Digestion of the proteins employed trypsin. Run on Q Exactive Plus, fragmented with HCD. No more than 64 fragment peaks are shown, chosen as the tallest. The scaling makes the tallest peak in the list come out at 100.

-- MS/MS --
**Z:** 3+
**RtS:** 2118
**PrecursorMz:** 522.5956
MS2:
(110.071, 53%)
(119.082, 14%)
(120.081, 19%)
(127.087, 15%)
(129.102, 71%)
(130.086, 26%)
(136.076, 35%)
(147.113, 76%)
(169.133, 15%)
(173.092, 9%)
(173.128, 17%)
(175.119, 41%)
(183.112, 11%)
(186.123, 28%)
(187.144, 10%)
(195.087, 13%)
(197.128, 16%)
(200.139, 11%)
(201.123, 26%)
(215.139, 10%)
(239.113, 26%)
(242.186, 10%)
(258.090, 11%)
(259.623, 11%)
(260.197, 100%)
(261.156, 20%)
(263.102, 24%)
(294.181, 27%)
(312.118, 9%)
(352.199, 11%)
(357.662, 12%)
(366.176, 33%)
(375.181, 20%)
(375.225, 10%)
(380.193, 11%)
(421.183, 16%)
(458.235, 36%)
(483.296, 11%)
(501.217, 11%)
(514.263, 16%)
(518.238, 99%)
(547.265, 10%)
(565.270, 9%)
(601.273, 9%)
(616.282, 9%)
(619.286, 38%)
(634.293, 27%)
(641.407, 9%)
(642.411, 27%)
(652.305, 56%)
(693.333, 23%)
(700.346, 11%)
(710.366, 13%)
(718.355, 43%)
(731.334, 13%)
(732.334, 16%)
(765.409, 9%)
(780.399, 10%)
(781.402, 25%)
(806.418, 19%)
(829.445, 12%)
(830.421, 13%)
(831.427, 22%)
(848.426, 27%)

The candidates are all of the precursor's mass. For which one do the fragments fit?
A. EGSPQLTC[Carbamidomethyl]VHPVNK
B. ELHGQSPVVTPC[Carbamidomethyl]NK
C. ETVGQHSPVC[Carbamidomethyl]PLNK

Selected: B, ELHGQSPVVTPC[Carbamidomethyl]NK.

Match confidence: firm, 99%
Fragment ions:
imm H 110.071
y1-H2O+ 129.102
y1-NH3+ 130.086
y1+ 147.113
internal PV-CO 169.133
internal VT-CO 173.128
internal VT-H2O 183.112
internal HG 195.087
internal PV 197.128
internal VT 201.123
a2+ 215.139
internal PC[Carbamidomethyl] 258.090
y4++ 259.623
y2+ 261.156
a3+ 352.199
b7-H2O++ 366.176
b7++ 375.181
b3+ 380.193
y3+ 421.183
y4-NH3+ 501.217
y4+ 518.238
b5-H2O+ 547.265
b5+ 565.270
y5-H2O+ 601.273
y5+ 619.286
b6-H2O+ 634.293
b6+ 652.305
y6-H2O+ 700.346
y6+ 718.355
b7-NH3+ 732.334
b8-H2O+ 830.421
b8+ 848.426